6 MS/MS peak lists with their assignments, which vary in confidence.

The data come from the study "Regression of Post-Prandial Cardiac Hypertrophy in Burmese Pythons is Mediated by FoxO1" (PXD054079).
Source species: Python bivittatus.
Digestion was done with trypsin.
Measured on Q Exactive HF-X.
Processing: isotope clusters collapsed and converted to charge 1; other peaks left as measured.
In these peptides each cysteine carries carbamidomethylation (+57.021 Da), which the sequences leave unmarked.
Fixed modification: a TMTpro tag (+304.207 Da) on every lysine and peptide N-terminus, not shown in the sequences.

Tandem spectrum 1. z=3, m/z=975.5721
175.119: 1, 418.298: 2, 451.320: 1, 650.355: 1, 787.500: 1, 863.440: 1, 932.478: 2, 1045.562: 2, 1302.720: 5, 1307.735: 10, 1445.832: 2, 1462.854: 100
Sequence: EKAANNLIVLGREEAGAEK - possible
Matched peaks:
* 451.320 = y(1)
* 1462.854 = b(8)
* 1445.832 = b(8)-NH3

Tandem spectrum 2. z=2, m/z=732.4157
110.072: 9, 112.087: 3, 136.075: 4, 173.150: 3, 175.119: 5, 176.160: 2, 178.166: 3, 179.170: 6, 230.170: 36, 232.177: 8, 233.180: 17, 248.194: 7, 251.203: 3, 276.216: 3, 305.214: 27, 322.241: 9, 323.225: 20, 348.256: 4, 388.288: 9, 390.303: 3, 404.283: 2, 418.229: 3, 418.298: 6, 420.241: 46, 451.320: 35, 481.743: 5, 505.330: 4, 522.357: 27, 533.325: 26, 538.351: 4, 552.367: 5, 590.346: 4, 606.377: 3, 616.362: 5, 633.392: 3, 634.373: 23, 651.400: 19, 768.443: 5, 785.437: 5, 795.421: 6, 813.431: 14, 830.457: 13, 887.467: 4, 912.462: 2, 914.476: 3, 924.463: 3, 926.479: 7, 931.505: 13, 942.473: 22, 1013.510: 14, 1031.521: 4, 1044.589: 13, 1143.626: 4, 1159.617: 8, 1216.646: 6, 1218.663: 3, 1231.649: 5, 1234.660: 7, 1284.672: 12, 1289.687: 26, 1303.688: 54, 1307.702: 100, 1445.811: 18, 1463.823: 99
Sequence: LDYSETK - probable
Matched peaks:
* 451.320 = y(1)
* 552.367 = y(2)
* 768.443 = y(4)
* 931.505 = y(5)
* 418.298 = b(1)
* 533.325 = b(2)
* 912.462 = b(5)
* 1013.510 = b(6)
* 914.476 = y(5)-NH3
* 390.303 = a(1)
* 505.330 = a(2)
* 1463.823 = p
* 136.075 = immonium Y
* 305.214 = tag ion

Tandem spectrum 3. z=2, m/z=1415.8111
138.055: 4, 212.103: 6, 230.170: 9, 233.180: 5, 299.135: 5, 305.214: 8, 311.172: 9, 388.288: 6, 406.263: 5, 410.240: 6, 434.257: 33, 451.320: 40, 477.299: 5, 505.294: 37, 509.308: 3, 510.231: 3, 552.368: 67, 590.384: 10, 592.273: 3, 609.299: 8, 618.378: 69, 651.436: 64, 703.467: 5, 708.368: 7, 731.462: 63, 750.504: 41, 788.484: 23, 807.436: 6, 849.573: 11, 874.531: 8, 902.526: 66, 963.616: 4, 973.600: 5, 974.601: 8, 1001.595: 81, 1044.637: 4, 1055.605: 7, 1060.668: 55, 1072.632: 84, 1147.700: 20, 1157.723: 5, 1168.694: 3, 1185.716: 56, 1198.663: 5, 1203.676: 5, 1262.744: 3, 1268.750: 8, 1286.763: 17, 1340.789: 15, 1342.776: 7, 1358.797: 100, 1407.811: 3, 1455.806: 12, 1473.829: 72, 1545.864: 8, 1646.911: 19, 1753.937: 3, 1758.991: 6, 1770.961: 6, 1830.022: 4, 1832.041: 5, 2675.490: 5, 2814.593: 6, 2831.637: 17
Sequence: EALLGNVAITADPNSPNVVVTK - confident
Matched peaks:
* 451.320 = y(1)
* 552.368 = y(2)
* 651.436 = y(3)
* 750.504 = y(4)
* 849.573 = y(5)
* 963.616 = y(6)
* 1060.668 = y(7)
* 1147.700 = y(8)
* 1358.797 = y(10)
* 1473.829 = y(11)
* 1758.991 = y(14)
* 1830.022 = y(15)
* 434.257 = b(1)
* 505.294 = b(2)
* 618.378 = b(3)
* 731.462 = b(4)
* 788.484 = b(5)
* 902.526 = b(6)
* 1001.595 = b(7)
* 1072.632 = b(8)
* 1185.716 = b(9)
* 1286.763 = b(10)
* 1770.961 = b(15)
* 1055.605 = b(8)-NH3
* 1168.694 = b(9)-NH3
* 1268.750 = b(10)-H2O
* 1455.806 = b(12)-NH3
* 1753.937 = b(15)-NH3
* 406.263 = a(1)
* 477.299 = a(2)
* 590.384 = a(3)
* 703.467 = a(4)
* 874.531 = a(6)
* 973.600 = a(7)
* 1044.637 = a(8)
* 1157.723 = a(9)
* 212.103 = PN internal
* 299.135 = PNS internal
* 311.172 = PNV internal
* 410.240 = PNVV internal
* 509.308 = PNVVV internal
* 510.231 = PNSPN internal
* 609.299 = PNSPNV internal
* 305.214 = tag ion

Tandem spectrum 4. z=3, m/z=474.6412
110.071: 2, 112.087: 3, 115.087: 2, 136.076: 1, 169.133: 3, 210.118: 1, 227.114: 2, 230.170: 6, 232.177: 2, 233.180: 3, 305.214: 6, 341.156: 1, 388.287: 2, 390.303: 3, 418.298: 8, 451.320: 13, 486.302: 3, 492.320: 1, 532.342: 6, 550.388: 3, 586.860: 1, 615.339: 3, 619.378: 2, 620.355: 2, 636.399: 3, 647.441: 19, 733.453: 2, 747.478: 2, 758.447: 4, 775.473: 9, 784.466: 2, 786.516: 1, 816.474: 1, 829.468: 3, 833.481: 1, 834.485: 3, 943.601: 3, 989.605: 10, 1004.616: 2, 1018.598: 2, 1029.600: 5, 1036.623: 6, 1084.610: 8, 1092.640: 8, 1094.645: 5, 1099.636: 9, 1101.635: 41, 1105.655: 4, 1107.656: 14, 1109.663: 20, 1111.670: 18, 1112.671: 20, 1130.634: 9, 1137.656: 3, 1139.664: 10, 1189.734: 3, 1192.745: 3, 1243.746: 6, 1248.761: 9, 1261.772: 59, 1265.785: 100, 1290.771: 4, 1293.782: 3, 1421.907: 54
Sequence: INSRPVK - probable
Matched peaks:
* 451.320 = y(1)
* 550.388 = y(2)
* 647.441 = y(3)
* 1004.616 = y(6)
* 418.298 = b(1)
* 532.342 = b(2)
* 619.378 = b(3)
* 775.473 = b(4)
* 486.302 = b(6)++
* 786.516 = y(4)-NH3
* 758.447 = b(4)-NH3
* 390.303 = a(1)
* 747.478 = a(4)
* 1421.907 = p
* 112.087 = immonium R-NH3
* 305.214 = tag ion

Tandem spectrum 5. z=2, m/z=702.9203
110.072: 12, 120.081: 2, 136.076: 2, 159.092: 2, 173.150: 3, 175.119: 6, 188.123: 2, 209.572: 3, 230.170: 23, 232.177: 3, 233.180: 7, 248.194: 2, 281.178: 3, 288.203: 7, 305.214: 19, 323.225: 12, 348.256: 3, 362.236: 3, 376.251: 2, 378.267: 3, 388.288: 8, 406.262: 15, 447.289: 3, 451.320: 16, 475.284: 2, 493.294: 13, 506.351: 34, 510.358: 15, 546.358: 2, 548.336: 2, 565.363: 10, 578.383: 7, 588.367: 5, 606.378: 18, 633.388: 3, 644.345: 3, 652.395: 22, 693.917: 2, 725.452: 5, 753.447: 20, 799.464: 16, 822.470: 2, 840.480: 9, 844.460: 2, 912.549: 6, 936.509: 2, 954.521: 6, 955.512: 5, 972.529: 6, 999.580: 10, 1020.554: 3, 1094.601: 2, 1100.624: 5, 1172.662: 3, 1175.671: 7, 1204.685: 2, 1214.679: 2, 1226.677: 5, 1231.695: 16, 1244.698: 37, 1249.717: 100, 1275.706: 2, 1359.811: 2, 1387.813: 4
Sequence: TSLFSNK - confident
Matched peaks:
* 451.320 = y(1)
* 565.363 = y(2)
* 652.395 = y(3)
* 799.464 = y(4)
* 912.549 = y(5)
* 999.580 = y(6)
* 406.262 = b(1)
* 493.294 = b(2)
* 606.378 = b(3)
* 753.447 = b(4)
* 840.480 = b(5)
* 954.521 = b(6)
* 548.336 = y(2)-NH3
* 475.284 = b(2)-H2O
* 588.367 = b(3)-H2O
* 822.470 = b(5)-H2O
* 936.509 = b(6)-H2O
* 378.267 = a(1)
* 578.383 = a(3)
* 725.452 = a(4)
* 693.917 = p-H2O++
* 120.081 = immonium F
* 305.214 = tag ion
* 955.512 = b(6) isotope

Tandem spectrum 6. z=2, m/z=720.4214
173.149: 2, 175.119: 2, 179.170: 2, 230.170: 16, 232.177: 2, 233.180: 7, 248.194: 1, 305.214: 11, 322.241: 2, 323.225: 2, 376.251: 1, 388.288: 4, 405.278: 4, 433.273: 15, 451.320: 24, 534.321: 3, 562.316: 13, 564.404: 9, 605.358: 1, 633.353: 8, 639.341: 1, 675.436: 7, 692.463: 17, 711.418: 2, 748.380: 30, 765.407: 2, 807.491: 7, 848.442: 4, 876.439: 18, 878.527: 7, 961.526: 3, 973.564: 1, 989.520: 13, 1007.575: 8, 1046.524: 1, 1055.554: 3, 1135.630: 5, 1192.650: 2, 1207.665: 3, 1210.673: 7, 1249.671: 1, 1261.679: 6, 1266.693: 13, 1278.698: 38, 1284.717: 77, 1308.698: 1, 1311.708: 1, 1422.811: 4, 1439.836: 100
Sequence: QEADQLK - confident
Matched peaks:
* 451.320 = y(1)
* 564.404 = y(2)
* 692.463 = y(3)
* 807.491 = y(4)
* 878.527 = y(5)
* 1007.575 = y(6)
* 433.273 = b(1)
* 562.316 = b(2)
* 633.353 = b(3)
* 748.380 = b(4)
* 876.439 = b(5)
* 989.520 = b(6)
* 675.436 = y(3)-NH3
* 405.278 = a(1)
* 534.321 = a(2)
* 605.358 = a(3)
* 848.442 = a(5)
* 961.526 = a(6)
* 711.418 = p-H2O++
* 1439.836 = p
* 305.214 = tag ion